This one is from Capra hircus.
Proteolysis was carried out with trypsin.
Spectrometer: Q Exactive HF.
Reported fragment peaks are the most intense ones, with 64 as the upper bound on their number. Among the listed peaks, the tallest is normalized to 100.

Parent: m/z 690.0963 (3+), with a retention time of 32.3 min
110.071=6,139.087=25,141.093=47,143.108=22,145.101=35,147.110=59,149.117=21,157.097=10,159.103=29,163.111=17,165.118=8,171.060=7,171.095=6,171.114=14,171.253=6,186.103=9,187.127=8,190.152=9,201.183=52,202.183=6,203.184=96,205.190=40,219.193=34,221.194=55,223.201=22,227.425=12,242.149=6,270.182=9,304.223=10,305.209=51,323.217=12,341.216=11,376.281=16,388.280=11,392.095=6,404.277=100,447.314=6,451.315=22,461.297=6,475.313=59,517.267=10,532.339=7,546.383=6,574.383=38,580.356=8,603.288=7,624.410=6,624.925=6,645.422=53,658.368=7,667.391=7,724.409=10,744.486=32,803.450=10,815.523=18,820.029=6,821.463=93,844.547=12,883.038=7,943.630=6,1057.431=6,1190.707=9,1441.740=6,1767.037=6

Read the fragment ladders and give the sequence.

In neutral form, the 3+ precursor at m/z 690.0963 has a mass of 2067.267 Da.

y series, read from the C-terminus, starting from water plus a proton (19.018):
y1 451.315: +432.297 = K(+304.21)
y2 580.356: +129.041 = E
y3 667.391: +87.035 = S
y4 724.409: +57.018 = G
y5 821.463: +97.054 = P
From the last y ion to the whole peptide (MH+): 1246.81 = a gap, left open

Start at 1.007 (a proton) and follow the b series from the N-terminus:
b1 404.277: +403.270 = V with the terminal +304.21
b2 475.313: +71.036 = A
b3 574.383: +99.070 = V
b4 645.422: +71.039 = A
b5 744.486: +99.064 = V
b6 815.523: +71.037 = A

Between the cleavages of b 815.523 and y 821.463, by the precursor mass: 432.30 = K(+304.21)

Match: [iTRAQ8plex]-VAVAVAK[iTRAQ8plex]PGSEK[iTRAQ8plex], calculated mass 2067.282 Da.

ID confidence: almost certain
Annotated peaks: 242.149: internal AVA, 305.209: tag ion, 341.216: internal AVAV, 376.281: a1, 404.277: b1, 451.315: y1, 475.313: b2, 546.383: a3, 574.383: b3, 580.356: y2, 624.410: b7++, 645.422: b4, 667.391: y3, 724.409: y4, 744.486: b5, 803.450: y5-H2O, 815.523: b6, 821.463: y5